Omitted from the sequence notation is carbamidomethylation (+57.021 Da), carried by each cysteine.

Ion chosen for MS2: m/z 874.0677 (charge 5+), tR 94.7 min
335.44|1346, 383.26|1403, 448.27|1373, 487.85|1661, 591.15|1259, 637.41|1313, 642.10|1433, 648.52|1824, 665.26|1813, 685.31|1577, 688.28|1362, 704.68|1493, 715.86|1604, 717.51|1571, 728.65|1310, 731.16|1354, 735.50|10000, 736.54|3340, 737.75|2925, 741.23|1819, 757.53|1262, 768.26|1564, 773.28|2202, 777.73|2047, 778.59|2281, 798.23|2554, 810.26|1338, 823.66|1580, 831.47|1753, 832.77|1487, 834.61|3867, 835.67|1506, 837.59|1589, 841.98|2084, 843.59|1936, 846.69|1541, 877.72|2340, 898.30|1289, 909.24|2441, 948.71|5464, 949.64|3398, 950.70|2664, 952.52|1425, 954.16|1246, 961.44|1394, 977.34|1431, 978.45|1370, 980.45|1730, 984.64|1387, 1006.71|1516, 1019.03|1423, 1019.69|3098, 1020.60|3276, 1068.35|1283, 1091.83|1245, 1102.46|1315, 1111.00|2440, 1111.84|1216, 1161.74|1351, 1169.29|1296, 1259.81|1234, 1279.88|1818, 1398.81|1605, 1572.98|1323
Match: LLSHTLLVTLACHLPNDFTPAVHASLDKFLANVSTVLTSK, carrying a sodium ion in place of a proton (+21.982 Da) at an undetermined site - strong, 90%
Observed mass: 4365.302 Da
Marked peaks: y(3) at 335.44, y(4) at 448.27, y(6) at 648.52, y(13)^2 at 704.68, y(7)-H2O at 717.51, y(7) at 735.50, y(7)+i at 736.54, b(7) at 778.59, y(8) at 834.61, b(8) at 877.72, y(9) at 948.71, y(9)+i at 949.64, y(18)^2 at 977.34, y(10) at 1019.69, b(10) at 1091.83, y(12) at 1279.88, b(14) at 1572.98

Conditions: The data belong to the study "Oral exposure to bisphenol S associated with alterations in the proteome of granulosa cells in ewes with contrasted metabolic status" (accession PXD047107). The biological source of the sample is Ovis aries. Sample details: strain: Ile-de-France; material: granulosa cells from preovulatory follicles; fraction: gel band 4. Proteolytic enzyme: trypsin. The instrument was LTQ Orbitrap Velos. Fragment masses are of low resolution, good to about 0.5 m/z.